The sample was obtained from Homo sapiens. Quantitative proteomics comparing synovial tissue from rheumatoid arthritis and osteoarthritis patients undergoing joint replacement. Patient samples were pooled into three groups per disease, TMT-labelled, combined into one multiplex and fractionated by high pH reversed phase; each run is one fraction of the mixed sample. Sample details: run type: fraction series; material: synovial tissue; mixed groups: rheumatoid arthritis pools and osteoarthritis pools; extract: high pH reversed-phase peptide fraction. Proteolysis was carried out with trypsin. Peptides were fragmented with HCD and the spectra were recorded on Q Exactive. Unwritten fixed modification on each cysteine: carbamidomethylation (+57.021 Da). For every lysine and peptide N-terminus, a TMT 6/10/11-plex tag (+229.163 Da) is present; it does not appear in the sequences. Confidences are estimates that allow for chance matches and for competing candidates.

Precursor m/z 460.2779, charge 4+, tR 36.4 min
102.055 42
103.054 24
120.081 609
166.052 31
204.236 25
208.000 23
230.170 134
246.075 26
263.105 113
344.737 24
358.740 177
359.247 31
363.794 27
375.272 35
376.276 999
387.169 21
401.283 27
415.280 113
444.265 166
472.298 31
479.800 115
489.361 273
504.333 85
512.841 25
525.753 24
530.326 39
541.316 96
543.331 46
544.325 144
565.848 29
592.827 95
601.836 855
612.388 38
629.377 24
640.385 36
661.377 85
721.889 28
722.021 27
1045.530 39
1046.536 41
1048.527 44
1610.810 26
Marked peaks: 376.276 y1 +K; 489.361 y2 +I; 358.740 b2++ +KE; 415.280 b3++ +L; 479.800 b4++ +E; 544.325 b5++ +E; 601.836 b6++ +D; 359.247 y1-NH3; 592.827 b6-H2O++; 263.105 int. DF; 102.055 immonium E; 120.081 immonium F; 230.170 intact tag
Candidates, best first:
1. KELEEDFIK, probability 0.99
Modified residues: only the fixed ones
Molecular formula: C76[13C]12H143N14[15N]3O24
Theoretical neutral mass: 1837.0806 Da
Precursor error: +1.1 ppm
Bond coverage: 7 of 8
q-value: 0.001
Protein: Coactosin-like protein (COTL1, Q14019)
Order taken from the database: K1-E2